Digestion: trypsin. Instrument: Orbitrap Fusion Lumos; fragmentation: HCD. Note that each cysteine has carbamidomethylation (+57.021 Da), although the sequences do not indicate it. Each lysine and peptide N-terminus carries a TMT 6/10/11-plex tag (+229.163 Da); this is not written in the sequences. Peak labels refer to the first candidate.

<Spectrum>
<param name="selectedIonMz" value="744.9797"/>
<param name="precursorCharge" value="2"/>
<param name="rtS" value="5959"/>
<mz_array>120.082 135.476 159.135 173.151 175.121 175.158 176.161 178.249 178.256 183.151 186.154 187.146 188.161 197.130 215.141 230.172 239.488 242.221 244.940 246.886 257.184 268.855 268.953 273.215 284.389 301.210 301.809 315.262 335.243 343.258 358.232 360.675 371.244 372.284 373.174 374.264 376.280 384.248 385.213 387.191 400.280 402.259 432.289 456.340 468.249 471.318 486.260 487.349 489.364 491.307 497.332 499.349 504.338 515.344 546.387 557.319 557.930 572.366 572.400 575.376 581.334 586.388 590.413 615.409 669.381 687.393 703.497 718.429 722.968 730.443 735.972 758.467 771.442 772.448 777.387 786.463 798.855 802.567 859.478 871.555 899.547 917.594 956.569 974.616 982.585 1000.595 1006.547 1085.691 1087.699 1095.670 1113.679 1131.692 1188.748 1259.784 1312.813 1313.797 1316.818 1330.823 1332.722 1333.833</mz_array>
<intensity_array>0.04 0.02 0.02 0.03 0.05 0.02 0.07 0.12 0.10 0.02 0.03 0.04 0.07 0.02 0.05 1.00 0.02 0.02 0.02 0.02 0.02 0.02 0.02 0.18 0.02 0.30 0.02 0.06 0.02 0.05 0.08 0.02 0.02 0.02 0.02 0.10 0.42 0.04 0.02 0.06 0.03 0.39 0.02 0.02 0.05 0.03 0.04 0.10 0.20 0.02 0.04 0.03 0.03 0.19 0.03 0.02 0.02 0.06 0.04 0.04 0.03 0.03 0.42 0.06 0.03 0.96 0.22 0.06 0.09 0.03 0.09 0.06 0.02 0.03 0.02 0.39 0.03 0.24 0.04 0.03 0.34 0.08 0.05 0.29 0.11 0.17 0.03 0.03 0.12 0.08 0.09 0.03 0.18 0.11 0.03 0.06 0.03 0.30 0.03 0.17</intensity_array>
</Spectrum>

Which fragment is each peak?
- internal TI-CO, 187.146
- internal TI-H2O, 197.130
- internal TI, 215.141
- cleaved tag, 230.172
- a1, 273.215
- b1, 301.210
- a2, 374.264
- y1, 376.280
- b2-H2O, 384.248
- internal IGDV, 385.213
- internal TIGD, 387.191
- b2, 402.259
- a3, 487.349
- y2, 489.364
- b3-H2O, 497.332
- b3, 515.344
- b4, 572.366
- y3-H2O, 572.400
- y3, 590.413
- b5-H2O, 669.381
- b5, 687.393
- y4, 703.497
- prec-H2O++, 735.972
- a6, 758.467
- b6, 786.463
- y5, 802.567
- a7, 871.555
- b7, 899.547
- y6, 917.594
- y7, 974.616
- b8-H2O, 982.585
- b8, 1000.595
- a9, 1085.691
- y8, 1087.699
- b9-H2O, 1095.670
- b9, 1113.679
- y9, 1188.748

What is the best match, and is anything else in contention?
ATIGDVITLK (0.99)

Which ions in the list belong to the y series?
y1, y2, y3, y4, y5, y6, y7, y8 and y9.

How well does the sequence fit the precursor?
Using the theoretical m/z of 744.9737, one obtains an error of +8.0 ppm.

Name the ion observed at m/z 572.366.
For m/z 572.366, the assignment is b4: the first 4 residues (ATIG), charge 1+.

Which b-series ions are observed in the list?
b1, b2, b3, b4, b5, b6, b7, b8 and b9.